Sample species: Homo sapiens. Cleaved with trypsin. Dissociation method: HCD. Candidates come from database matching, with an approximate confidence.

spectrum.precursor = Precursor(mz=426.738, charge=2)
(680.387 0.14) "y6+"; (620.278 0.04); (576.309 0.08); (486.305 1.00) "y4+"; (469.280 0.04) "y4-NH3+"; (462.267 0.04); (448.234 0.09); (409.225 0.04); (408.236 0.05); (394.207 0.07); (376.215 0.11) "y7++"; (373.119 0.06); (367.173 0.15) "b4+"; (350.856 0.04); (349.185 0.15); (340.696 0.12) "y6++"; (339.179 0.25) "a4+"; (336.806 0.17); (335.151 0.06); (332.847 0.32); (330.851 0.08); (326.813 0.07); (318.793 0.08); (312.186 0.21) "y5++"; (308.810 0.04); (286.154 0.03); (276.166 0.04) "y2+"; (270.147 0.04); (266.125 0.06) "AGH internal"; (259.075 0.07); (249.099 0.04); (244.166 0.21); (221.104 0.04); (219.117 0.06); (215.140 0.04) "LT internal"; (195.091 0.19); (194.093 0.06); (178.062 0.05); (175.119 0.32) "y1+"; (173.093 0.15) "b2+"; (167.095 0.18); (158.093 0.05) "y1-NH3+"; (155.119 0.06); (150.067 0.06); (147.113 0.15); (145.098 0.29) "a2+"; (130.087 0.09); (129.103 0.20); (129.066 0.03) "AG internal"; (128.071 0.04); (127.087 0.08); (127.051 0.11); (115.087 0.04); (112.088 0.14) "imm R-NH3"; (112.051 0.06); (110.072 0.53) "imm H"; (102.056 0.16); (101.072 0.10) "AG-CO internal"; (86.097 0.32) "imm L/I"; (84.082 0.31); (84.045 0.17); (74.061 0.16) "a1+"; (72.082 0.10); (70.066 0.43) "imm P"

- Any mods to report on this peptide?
  No modifications to list.

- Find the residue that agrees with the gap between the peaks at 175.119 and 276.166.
  For a gap of 101.047, the match is threonine (T), with residue mass 101.048.

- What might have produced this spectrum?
  TAGHPLTR
Est. probability: 99%

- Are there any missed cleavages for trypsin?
  No, none.